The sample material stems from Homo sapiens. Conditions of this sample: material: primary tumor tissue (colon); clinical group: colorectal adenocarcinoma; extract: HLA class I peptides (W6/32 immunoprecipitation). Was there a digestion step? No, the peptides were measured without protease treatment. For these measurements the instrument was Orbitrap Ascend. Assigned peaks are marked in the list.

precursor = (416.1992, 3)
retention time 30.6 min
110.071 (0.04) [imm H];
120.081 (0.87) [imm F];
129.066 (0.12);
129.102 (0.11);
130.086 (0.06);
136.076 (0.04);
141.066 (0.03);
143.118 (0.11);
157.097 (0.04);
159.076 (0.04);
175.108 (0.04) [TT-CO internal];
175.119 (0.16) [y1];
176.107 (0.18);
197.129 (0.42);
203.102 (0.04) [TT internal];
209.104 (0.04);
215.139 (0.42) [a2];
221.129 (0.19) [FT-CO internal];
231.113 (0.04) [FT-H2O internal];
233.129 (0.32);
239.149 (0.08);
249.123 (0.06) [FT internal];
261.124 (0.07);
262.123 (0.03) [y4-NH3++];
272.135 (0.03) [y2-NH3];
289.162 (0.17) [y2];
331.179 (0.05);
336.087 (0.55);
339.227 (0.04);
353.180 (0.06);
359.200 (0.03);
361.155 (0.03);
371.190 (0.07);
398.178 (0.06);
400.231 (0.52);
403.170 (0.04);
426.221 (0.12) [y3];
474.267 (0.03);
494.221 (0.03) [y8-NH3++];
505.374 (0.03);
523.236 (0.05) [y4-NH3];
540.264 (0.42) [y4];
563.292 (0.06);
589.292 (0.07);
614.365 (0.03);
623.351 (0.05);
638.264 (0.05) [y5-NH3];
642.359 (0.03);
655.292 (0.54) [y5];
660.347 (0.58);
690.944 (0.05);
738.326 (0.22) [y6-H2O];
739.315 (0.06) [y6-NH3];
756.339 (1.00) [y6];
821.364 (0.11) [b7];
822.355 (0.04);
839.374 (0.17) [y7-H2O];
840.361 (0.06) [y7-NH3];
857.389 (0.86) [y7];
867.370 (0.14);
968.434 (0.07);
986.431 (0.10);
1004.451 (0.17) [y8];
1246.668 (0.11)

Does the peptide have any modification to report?
No modifications to list.

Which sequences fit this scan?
{"EIFTTDNHNR": "very high"}

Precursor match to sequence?
theoretical_mz=416.1985; error=+1.6 ppm.